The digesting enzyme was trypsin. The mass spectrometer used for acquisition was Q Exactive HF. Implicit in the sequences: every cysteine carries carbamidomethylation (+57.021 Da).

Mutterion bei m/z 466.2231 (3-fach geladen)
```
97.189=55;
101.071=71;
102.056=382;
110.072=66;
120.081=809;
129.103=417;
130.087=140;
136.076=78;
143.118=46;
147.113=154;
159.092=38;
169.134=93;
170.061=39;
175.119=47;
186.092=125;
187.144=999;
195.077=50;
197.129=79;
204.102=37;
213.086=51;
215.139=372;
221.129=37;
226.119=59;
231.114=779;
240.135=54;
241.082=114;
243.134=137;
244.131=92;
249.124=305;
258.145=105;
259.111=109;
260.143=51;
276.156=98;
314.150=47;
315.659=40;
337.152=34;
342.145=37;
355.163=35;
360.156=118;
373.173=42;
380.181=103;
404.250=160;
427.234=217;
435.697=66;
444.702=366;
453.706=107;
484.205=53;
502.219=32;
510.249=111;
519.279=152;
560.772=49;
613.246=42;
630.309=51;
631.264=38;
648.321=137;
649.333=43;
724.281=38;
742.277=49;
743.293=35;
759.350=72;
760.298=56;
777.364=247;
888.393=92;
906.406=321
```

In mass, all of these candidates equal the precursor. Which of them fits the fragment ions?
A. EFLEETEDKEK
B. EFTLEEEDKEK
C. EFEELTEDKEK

Chosen: B (EFTLEEEDKEK). A count of matched b and y ions gives 7 for A, 11 for B and 7 for C.

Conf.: 99%
Labelled peaks: y1 = 147.113; y2 = 276.156; y3 = 404.250; y4 = 519.279; y4^2 = 260.143; y5 = 648.321; y6 = 777.364; y7 = 906.406; y7^2 = 453.706; y8^2 = 510.249; y9^2 = 560.772; y1-18 = 129.103; y1-17 = 130.087; y2-18 = 258.145; y5-18 = 630.309; y5-18^2 = 315.659; y6-18 = 759.350; y6-18^2 = 380.181; y7-18 = 888.393; y7-18^2 = 444.702; b2-18 = 259.111; b3-18 = 360.156; a1 = 102.056; a2 = 249.124; int TL-28 = 187.144; int TL-18 = 197.129; int TL = 215.139; int LE = 243.134; int DK = 244.131; int EDK-18 = 355.163; int EDK = 373.173; int EEDK = 502.219; Imm-F = 120.081